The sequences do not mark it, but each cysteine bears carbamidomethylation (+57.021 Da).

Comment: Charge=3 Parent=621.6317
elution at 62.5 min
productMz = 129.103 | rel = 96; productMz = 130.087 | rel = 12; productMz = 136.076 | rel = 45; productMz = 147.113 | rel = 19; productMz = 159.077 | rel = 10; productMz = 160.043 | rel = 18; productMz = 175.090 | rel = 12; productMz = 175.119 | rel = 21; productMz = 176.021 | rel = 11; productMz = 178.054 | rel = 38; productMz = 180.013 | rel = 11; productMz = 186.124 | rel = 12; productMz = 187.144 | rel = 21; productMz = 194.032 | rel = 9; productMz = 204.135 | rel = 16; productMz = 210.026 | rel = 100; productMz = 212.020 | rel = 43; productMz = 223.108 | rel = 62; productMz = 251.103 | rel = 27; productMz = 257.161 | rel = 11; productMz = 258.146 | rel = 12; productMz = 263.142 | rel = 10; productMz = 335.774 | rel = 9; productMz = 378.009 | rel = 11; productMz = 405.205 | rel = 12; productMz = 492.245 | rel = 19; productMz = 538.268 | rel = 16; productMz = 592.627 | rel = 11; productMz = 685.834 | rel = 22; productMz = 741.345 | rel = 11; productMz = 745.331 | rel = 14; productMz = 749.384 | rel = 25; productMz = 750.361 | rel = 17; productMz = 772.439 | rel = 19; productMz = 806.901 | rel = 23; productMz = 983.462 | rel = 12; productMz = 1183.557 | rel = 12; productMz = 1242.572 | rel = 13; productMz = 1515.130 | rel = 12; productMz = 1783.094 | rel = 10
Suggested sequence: SYIEKGSDYASKETER (secure, 99%)
Chemical formula: C79H123N21O31
Bonds covered: 8 of 15
Measured neutral mass: 1861.873 Da
Residues the ladder does not order: S1-Y2, G6-D8, Y9-A10, S11-E13, T14-E15
Peak assignments:
ion	m/z
imm Y	136.076
y1	175.119
a2	223.108
b2	251.103
y3	405.205
y8²⁺	492.245
y14³⁺	538.268
y12²⁺	685.834
y13-H2O²⁺	741.345
y6	749.384
y13²⁺	750.361
y14²⁺	806.901
y8	983.462
y11	1242.572

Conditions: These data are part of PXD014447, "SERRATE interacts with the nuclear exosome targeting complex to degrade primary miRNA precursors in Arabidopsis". Sample species: Arabidopsis thaliana. Protein digestion was performed with trypsin. The data come from Q Exactive.